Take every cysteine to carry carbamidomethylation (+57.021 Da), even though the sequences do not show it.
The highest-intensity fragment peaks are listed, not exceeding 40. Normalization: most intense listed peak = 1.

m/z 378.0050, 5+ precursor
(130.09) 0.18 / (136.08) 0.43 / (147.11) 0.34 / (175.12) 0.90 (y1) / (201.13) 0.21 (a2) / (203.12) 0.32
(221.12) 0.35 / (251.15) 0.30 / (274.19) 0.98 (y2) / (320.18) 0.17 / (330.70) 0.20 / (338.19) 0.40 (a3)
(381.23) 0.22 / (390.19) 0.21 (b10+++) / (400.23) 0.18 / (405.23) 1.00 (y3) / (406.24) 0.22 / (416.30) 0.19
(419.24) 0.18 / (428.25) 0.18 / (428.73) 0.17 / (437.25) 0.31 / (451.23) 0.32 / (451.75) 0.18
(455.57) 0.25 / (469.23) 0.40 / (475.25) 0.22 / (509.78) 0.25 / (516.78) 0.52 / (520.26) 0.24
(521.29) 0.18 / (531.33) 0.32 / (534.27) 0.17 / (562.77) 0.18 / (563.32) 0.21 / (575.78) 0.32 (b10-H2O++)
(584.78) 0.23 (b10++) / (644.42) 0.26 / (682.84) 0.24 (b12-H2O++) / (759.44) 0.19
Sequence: LDHEAVHQHTLTVMVR - 0.90
Modifications: none | Chemical formula: C81H132N26O24S | Bond coverage: 4 of 15 | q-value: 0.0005 | From protein: Protocadherin Fat 1 (FAT1, Q14517) | Residues: 1520-1535 | Species: Homo sapiens | Measured neutral mass: 1884.989 Da

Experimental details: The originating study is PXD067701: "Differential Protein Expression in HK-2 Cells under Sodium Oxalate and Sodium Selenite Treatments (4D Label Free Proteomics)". The material is from Homo sapiens. Human proximal tubular HK-2 cells were exposed to sodium oxalate (with sodium selenite also studied) to investigate oxalate-induced injury and ferroptosis by label-free proteomics. These runs hold untreated HK-2 cells and sodium oxalate-treated cells, three replicates each. Recorded for this sample: strain: HK-2; material: cells. Digestion of the proteins employed trypsin. Fragment spectra were generated by HCD and measured on Q Exactive.